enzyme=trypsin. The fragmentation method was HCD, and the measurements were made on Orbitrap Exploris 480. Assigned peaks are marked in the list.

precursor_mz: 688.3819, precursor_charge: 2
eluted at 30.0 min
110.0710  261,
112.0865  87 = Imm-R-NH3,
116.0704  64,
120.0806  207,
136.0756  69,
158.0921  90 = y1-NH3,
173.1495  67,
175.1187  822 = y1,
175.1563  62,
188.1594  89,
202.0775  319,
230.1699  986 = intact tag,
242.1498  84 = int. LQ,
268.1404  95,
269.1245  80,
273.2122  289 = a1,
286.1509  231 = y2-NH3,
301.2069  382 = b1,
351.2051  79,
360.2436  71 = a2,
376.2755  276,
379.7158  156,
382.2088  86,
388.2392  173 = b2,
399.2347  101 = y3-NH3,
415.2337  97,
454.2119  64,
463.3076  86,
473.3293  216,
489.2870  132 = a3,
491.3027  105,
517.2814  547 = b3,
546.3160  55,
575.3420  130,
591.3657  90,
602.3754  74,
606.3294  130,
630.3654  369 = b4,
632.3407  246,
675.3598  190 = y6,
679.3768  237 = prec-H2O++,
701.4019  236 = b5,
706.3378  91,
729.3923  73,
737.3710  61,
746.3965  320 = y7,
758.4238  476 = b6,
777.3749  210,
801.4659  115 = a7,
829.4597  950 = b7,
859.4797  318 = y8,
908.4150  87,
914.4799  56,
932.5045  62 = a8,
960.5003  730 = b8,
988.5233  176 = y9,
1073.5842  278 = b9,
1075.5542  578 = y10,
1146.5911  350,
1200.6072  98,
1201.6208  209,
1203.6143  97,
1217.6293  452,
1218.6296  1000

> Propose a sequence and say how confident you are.
(tmt)-ASEIAGAMLQR, probability 99%

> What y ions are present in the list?
y1, y6, y7, y8, y9 and y10.

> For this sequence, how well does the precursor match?
Error 0.0 ppm vs. calculated m/z 688.3819.

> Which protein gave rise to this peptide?
SPFH domain-containing protein (EG352_02365, A0A5R9PM51, Chryseobacterium indologenes), residues 209 to 219 (shared; other genes: 3).

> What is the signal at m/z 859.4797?
What appears at m/z 859.4797 is y8, namely the last 8 residues (IAGAMLQR), charge 1+.